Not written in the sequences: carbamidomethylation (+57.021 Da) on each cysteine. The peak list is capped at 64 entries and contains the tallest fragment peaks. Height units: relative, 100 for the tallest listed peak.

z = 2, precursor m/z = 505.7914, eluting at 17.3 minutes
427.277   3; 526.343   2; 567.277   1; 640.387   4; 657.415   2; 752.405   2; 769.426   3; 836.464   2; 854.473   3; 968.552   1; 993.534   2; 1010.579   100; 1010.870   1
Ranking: {"[-17.0265]-QIENVLRR": "90%"}
Modifications: cyclisation to pyroglutamate on the N-terminus
Formula: C43H75N15O13
Error: +1.4 ppm
Bonds covered: 3 of 7
Protein match: Eukaryotic translation initiation factor 2 subunit 2 (Eif2s2, Q99L45)
Location: 264-271
Neutral mass: 1009.568 Da
Order taken from the database: Q1-E3, N4-V5, L6-R7
Fragment assignments: parent at 1010.58, y5-NH3 at 640.39, y3-NH3 at 427.28, y6-NH3 at 769.43, b7 at 836.46, y5 at 657.42, y4-NH3 at 526.34, b5 at 567.28

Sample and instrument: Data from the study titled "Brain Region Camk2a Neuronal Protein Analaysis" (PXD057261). The origin of the sample is Mus musculus. Camk2a+ excitatory neurons in mice were labelled in vivo with a cell-type-specific BONCAT tool (mutant PheRS expressed under Camk2a-Cre), brain regions were dissected, and labelled nascent proteins were enriched and analysed by LC-MS. These runs compare cortex from a BONCAT transgenic mouse with a wild-type background control to identify labelled neuronal proteins. Sample details: extract: BONCAT-labelled protein enrichment (DBCO beads). The digesting enzyme was trypsin. Spectra from timsTOF Pro.